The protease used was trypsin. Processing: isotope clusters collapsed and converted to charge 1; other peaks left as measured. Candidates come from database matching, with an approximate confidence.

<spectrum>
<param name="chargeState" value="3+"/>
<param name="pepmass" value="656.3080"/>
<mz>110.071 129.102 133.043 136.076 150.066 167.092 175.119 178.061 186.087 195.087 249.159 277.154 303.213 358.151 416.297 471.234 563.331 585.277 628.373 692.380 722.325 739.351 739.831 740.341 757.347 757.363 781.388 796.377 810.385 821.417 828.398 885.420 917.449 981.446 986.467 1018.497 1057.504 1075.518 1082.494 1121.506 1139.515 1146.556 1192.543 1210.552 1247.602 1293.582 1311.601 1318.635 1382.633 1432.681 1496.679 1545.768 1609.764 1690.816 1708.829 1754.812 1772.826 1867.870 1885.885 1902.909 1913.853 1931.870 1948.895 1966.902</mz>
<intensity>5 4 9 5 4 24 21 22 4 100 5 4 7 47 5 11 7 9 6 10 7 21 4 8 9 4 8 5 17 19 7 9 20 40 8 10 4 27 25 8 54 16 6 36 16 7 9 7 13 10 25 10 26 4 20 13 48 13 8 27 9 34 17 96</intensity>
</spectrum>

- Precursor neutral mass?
  1965.902 Da, where the mass equals 3 times (m/z − 1.00728).

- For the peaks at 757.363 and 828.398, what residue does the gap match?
  Between the peaks lies a gap of 71.035, matching alanine (A), for which the residue mass is 71.037.

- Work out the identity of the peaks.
  y1 +R (175.119), y2 +K (303.213), y3 +I (416.297), y4 +M(ox) (563.331), y5 +E (692.380), y6 +E (821.417), y7 +C(cam) (981.446), y8 +T (1082.494), y9 +G (1139.515), y10 +A (1210.552), y11 +T (1311.601), y12 +A (1382.633), y13 +N (1496.679), y14 +L (1609.764), y15 +Y (1772.826), b2 +GH (195.087), b3 +Y (358.151), b4 +L (471.234), b5 +N (585.277), b7 +AT (757.363), b8 +A (828.398), b9 +G (885.420), b10 +T (986.467), y5-CH4SO (628.373), y7-CH4SO (917.449), y8-CH4SO (1018.497), y9-CH4SO (1075.518), y9-H2O (1121.506), y10-CH4SO (1146.556), y10-H2O (1192.543), y11-CH4SO (1247.602), y11-H2O (1293.582), y12-CH4SO (1318.635), y13-CH4SO (1432.681), y13-H2O 2+ (739.831), y14-CH4SO (1545.768), y14-H2O 2+ (796.377), y15-CH4SO (1708.829), y15-H2O (1754.812), b7-H2O (739.351), b7-NH3 (740.341), b8-H2O (810.385), a2 (167.092), precursor (1966.902), NA internal (186.087), YL-CO internal (249.159), YL internal (277.154), immonium H (110.071), immonium C(cam) (133.043), immonium Y (136.076)

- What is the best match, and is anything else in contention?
  GHYLNATAGTC(cam)EEM(ox)IKR
Posterior probability: 99%
Other possibilities: none found

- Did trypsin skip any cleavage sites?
  1 found, after K16.

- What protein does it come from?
  Ribulose bisphosphate carboxylase large chain (rbcL, Q3C1J4, Nicotiana sylvestris), residues 237 to 253.